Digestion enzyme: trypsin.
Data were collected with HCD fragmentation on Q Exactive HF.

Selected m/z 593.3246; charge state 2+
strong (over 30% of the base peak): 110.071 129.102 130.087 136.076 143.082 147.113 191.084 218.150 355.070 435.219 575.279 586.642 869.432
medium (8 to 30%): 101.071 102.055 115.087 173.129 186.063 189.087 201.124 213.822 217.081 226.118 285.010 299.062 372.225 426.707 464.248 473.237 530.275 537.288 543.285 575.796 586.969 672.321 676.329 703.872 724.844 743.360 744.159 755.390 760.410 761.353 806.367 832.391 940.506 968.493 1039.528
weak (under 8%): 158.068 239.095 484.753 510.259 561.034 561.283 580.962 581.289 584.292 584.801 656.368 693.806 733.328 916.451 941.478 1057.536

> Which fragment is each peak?
147.113 = y1 | 218.150 = y2 | 656.368 = y6 | 916.451 = y8 | 530.275 = b4 | 755.390 = b6 | 869.432 = b7 | 435.219 = b7²⁺ | 968.493 = b8 | 484.753 = b8²⁺ | 1039.528 = b9 | 129.102 = y1-H2O | 130.087 = y1-NH3 | 201.124 = y2-NH3 | 426.707 = b7-NH3²⁺ | 940.506 = a8 | 584.801 = parent-NH3²⁺ | 101.071 = immonium Q | 102.055 = immonium E

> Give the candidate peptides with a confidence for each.
IREMPQNVAK
Reliability: very strong, 99%

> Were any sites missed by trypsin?
Total missed: 1 (after R2).

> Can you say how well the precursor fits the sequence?
theoretical_mz=593.3241; error=+0.9 ppm.

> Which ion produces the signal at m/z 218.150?
The peak at m/z 218.150 comes from y2, that is, the last 2 residues (AK), charge 1+.

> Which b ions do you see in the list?
b4, b6, b7, b8 and b9.